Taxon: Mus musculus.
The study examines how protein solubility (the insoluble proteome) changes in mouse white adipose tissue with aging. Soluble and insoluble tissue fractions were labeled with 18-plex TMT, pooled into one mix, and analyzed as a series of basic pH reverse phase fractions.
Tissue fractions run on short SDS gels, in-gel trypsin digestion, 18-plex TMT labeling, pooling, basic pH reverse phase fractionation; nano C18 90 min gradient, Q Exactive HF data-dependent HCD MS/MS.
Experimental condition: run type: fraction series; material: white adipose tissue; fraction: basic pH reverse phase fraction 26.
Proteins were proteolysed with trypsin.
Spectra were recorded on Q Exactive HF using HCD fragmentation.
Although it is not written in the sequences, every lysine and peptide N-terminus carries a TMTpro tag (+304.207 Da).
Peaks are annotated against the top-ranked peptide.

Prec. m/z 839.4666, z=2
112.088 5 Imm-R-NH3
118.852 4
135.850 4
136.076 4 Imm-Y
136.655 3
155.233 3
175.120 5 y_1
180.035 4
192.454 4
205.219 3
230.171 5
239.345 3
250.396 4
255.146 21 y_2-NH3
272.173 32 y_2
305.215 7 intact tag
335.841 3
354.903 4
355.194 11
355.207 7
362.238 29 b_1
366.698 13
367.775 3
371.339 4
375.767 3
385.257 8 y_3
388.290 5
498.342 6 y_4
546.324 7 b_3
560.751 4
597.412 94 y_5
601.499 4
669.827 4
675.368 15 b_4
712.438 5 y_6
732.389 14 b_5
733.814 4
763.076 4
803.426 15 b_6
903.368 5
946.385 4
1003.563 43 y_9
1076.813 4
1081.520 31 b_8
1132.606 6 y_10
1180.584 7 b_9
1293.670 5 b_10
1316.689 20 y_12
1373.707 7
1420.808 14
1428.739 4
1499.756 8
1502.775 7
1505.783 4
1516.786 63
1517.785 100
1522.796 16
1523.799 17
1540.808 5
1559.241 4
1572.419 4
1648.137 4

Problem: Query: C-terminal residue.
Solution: Arginine (R)

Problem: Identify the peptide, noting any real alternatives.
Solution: GPSEGAYDVILPR [0.99]

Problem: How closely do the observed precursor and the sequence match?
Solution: Against the calculated m/z of 839.4602, the error is +7.6 ppm.

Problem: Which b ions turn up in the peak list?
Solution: b1, b3, b4, b5, b6, b8, b9 and b10.

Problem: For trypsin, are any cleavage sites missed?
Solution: No missed sites.